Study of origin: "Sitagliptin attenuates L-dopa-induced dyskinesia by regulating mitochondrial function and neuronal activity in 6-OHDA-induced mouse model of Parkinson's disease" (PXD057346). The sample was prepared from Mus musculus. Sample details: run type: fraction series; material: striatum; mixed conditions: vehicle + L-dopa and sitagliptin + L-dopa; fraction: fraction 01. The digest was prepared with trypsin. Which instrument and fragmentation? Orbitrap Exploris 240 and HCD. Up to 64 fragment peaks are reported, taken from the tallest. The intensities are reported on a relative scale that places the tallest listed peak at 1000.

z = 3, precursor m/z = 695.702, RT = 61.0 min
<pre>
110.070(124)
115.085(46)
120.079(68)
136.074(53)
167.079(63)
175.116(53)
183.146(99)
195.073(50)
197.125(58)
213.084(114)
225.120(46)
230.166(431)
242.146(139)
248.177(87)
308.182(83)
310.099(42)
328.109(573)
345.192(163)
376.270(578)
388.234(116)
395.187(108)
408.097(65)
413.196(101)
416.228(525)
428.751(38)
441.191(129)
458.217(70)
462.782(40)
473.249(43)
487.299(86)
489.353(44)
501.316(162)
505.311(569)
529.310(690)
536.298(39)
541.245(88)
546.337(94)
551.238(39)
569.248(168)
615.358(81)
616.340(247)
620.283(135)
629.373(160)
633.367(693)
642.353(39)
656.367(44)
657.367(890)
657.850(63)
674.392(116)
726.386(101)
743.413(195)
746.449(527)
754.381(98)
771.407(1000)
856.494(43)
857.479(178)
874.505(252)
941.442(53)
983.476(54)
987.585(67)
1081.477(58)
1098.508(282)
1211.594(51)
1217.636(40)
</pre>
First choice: (+229.16)-DAIQNPN(+0.98)DIQLQEK(+229.16)
Confidence: 98%
Mods: a TMT 6/10/11-plex tag on the N-terminus, deamidation on N7 and a TMT 6/10/11-plex tag on K14 | Chemical formula: C84[13C]8H151N21[15N]2O31 | Share of listed intensity explained: 83% | Cleavages seen: 13 of 13 | Protein match: CYFIP-related Rac1 interactor A (Cyria, Q8BHZ0) | Taxon: Mus musculus | Order taken from the database: none
Labelled peaks:
y1	376.270
y2	505.311
y3	633.367
y4	746.449
y5	874.505
y6	987.585
y8	1217.636
y9++	657.850
b1	345.192
b2	416.228
b3	529.310
b4	657.367
b5	771.407
b7	983.476
b8	1098.508
b9	1211.594
y2-H2O	487.299
y3-H2O	615.358
y3-NH3	616.340
y3-H2O++	308.182
y5-H2O	856.494
y5-NH3	857.479
y5-H2O++	428.751
b5-NH3	754.381
b8-NH3	1081.477
a2	388.234
a3	501.316
a4	629.373
a5	743.413
int PN(+0.98)	213.084
int IQ	242.146
int PN(+0.98)D	328.109
int PN(+0.98)DI	441.191
int PN(+0.98)DIQ	569.248
tag ion	230.166